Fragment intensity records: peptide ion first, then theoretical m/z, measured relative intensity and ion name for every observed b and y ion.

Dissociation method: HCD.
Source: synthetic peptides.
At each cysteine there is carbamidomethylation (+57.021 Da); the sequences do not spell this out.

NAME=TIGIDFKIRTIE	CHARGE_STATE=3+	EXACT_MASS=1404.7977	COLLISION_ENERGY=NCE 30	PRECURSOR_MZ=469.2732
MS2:
148.0604,0.08[y1] 215.1390,0.14[b2] 261.1445,0.01[y2] 272.1605,0.02[b3] 380.2398,0.09[y6^2] 453.7740,0.21[y7^2]
511.2875,0.22[y8^2] 518.2933,0.11[y4] 522.8137,0.08[b9^2] 567.8295,0.04[y9^2] 596.3402,1.00[y10^2] 631.3774,0.28[y5]
652.8823,0.12[y11^2] 759.4723,0.20[y6] 906.5407,0.11[y7] 1021.5677,0.20[y8] 1044.6200,0.02[b9]
//

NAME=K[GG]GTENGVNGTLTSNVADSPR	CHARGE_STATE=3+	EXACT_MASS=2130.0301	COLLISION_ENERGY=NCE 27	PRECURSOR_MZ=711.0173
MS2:
175.1190,0.02[y1] 272.1717,0.09[y2] 300.1666,0.03[b2] 359.2037,0.27[y3] 401.2143,0.05[b3] 457.7199,0.05[b8^2]
473.7331,0.05[y9^2] 474.2307,0.21[y4] 486.2307,0.07[b9^2] 530.2569,0.07[b4] 536.7545,0.10[b10^2] 545.2678,0.81[y5]
593.2966,0.05[b11^2] 643.8204,0.13[b12^2] 644.3362,0.32[y6] 666.3311,0.04[y13^2] 687.3364,0.04[b13^2] 701.3213,0.26[b6]
744.3578,0.07[b14^2] 758.3792,0.36[y7] 793.8921,0.17[b15^2] 800.3897,0.29[b7] 801.3975,0.10[y16^2] 845.4112,0.62[y8]
914.4326,0.09[b8] 930.4401,0.04[b18^2] 946.4589,1.00[y9] 971.4541,0.08[b9] 1059.5430,0.34[y10] 1072.5018,0.18[b10]
1160.5906,0.05[y11] 1185.5858,0.14[b11] 1217.6121,0.08[y12] 1331.6550,0.07[y13]
//

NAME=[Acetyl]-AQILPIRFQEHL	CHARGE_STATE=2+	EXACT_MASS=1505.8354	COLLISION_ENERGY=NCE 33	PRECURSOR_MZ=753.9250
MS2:
242.1135,1.00[b2] 269.1608,0.19[y2] 355.1976,0.53[b3] 398.2034,0.03[y3] 468.2816,0.05[b4] 520.2878,0.13[y8^2]
576.8298,0.07[y9^2] 633.3719,0.02[y10^2] 673.3304,0.02[y5] 688.3777,0.04[b11^2] 697.4012,0.06[y11^2] 829.4315,0.04[y6]
834.5196,0.02[b7] 942.5156,0.02[y7] 981.5880,0.01[b8] 1039.5684,0.68[y8] 1109.6466,0.04[b9] 1152.6523,0.21[y9]
1238.6892,0.17[b10] 1265.7365,0.07[y10]
//